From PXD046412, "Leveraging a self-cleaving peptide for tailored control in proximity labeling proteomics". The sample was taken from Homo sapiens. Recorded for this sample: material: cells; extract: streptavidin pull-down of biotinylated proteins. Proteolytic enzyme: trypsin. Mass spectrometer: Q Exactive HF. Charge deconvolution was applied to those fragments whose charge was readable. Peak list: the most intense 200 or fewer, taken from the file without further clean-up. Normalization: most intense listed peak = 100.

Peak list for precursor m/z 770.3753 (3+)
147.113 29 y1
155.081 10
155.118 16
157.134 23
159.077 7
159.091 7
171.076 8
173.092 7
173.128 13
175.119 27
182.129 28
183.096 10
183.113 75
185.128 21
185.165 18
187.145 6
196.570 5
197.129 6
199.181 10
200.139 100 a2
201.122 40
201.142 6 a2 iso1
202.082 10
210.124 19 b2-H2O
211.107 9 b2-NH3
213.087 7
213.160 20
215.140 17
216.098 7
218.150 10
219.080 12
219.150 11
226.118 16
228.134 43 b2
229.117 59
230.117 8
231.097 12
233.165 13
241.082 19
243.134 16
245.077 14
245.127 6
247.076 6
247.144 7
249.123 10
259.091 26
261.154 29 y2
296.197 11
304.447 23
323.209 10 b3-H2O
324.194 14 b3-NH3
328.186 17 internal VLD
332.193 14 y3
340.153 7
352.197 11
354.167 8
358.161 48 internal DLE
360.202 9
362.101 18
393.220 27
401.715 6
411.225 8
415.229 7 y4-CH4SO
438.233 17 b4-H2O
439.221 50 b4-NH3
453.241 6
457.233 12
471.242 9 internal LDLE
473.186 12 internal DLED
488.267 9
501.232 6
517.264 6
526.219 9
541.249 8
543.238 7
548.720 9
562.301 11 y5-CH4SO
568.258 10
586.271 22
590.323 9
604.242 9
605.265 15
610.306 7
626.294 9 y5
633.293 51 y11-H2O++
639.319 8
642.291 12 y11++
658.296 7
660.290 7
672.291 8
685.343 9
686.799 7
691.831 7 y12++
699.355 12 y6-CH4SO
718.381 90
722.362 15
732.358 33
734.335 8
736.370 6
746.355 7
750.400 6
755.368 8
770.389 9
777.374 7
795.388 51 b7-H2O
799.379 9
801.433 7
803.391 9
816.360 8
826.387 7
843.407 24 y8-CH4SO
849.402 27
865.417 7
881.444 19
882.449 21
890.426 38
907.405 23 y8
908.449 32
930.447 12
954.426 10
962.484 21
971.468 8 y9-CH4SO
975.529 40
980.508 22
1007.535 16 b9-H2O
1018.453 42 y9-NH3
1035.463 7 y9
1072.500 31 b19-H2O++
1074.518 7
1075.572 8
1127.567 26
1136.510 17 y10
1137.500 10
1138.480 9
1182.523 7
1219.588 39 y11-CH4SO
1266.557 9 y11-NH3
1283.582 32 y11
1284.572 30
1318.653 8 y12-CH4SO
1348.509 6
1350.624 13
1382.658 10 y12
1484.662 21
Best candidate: QVLDLEDLVFTQGSHFM[+15.9949]ANK at M+1
How sure: 45%
Alternative assignments: Q[+0.9840]VLDLEDLVFTQGSHFM[+15.9949]ANK - 30%
The 1 Da shift has two readings: isotope or deamidation.